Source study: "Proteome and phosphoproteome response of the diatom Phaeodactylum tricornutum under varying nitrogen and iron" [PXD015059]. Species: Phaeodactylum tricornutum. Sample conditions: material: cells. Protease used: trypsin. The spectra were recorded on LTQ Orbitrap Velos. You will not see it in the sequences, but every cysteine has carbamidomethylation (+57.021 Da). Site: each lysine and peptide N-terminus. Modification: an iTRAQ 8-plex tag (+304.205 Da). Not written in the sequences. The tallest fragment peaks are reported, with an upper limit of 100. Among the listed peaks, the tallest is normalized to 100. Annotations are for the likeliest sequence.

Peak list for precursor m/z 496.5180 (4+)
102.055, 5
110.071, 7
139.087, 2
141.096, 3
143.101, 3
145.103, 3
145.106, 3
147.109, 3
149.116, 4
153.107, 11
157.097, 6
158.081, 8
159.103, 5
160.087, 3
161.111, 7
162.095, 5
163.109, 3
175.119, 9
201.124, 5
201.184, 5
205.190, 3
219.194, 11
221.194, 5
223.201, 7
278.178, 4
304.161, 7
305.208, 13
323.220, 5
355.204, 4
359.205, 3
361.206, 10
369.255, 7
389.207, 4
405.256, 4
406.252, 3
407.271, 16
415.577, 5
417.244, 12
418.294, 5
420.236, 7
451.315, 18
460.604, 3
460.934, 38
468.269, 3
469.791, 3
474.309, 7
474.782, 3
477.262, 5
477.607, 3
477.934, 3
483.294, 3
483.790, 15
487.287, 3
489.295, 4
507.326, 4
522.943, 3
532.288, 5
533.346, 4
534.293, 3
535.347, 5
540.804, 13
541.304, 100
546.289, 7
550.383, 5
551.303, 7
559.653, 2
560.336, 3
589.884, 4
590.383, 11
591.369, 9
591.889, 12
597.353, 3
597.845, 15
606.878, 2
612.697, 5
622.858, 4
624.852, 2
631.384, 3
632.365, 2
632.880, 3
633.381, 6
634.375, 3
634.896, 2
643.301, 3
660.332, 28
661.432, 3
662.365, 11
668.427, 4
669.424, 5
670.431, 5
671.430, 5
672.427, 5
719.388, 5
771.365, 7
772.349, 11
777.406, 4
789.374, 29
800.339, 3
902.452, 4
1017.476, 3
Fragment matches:
y1 +R 175.119
y2 +E 304.161
y3 +L 417.244
y4 +E 546.289
y5 +N 660.332
y6 +E 789.374
y7 +I 902.452
y8 +D 1017.476
b1 +D 420.236
b2 +G 477.262
b3 +G 534.293
b4++ +K 483.790
b5++ +D 541.304
b6++ +I 597.845
b7++ +E 662.365
b8++ +N 719.388
y5-NH3 643.301
y6-H2O 771.365
y6-NH3 772.349
b4-H2O++ 474.782
E immonium 102.055
Sequence: DGGKDIENELER - confident
Modifications: only the fixed ones
Formula: C69[13C]14H139N23[15N]2O30
Theoretical neutral mass: 1982.0530 Da
Error: -5.1 ppm
Bond coverage: 11 of 11
Protein: 60S ribosomal protein L3 (PHATR_13361, B5Y405)
Position in protein: 139-150
Species: Phaeodactylum tricornutum
Measured neutral mass: 1982.043 Da
Stretches of unproven order: none